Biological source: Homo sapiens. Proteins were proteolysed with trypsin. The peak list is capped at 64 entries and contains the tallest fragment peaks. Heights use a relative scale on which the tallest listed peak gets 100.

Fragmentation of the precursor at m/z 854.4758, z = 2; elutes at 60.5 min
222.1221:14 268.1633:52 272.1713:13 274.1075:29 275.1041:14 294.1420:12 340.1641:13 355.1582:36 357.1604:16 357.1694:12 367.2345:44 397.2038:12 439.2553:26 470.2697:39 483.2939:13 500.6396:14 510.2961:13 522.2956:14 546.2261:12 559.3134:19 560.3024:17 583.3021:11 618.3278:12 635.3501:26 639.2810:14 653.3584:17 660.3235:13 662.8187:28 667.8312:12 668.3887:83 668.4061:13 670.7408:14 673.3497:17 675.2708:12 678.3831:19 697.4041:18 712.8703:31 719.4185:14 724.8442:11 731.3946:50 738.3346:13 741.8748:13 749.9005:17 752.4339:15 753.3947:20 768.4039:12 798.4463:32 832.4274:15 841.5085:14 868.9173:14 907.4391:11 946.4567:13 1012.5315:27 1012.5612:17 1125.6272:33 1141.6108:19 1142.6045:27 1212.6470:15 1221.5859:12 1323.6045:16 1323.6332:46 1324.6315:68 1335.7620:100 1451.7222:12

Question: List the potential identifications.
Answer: {"DASVPLIDVTNLPTPR": "very likely"}

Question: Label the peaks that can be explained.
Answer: 1335.7620 y12 | 668.3887 y12++ | 470.2697 y4 | 355.1582 b4-H2O | 1125.6272 y10 | 798.4463 y7 | 274.1075 b3 | 1012.5315 y9 | 439.2553 internal-PLID | 678.3831 b7-H2O | 697.4041 y6 | 752.4339 y14-H2O++ | 272.1713 y2 | 583.3021 b6